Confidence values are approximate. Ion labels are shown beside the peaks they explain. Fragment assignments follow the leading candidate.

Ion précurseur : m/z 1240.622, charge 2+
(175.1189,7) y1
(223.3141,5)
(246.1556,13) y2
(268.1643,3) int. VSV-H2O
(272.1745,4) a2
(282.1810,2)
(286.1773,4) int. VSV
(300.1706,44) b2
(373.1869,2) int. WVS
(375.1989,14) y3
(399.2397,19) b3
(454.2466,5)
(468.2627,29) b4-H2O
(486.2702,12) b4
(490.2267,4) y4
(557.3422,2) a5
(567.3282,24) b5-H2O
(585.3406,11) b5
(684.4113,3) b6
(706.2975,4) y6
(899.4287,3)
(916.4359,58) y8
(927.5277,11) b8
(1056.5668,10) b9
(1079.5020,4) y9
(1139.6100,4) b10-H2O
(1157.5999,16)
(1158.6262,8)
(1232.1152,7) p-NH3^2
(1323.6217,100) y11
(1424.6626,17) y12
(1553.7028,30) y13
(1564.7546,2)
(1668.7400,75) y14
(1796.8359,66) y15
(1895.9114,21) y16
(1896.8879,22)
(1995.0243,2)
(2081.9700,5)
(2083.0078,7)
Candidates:
#1 IWVSVVKDETPFYPLSEDEAR: 99%
PTMs: none
Molecular formula: C114H170N26O36
Backbone bonds with an ion: 16 of 20
Source protein: Uncharacterized protein (NVIE_027190, A0A060HKF5)
Residues: 100-120
Organism: Nitrososphaera viennensis
Residues whose order the peaks leave open: I1-W2, P11-F12, P14-L15, S16-E17

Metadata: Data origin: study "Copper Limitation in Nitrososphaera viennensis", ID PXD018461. The sample derives from Nitrososphaera viennensis EN76. The sample: strain: EN76; material: cells; treatment: copper limitation (TETA chelator); time: 13 days; extract: TRIzol protein extract. The digesting enzyme was trypsin. Instrument of acquisition: Q Exactive Plus. Note that fragments of known charge are reported as if singly charged.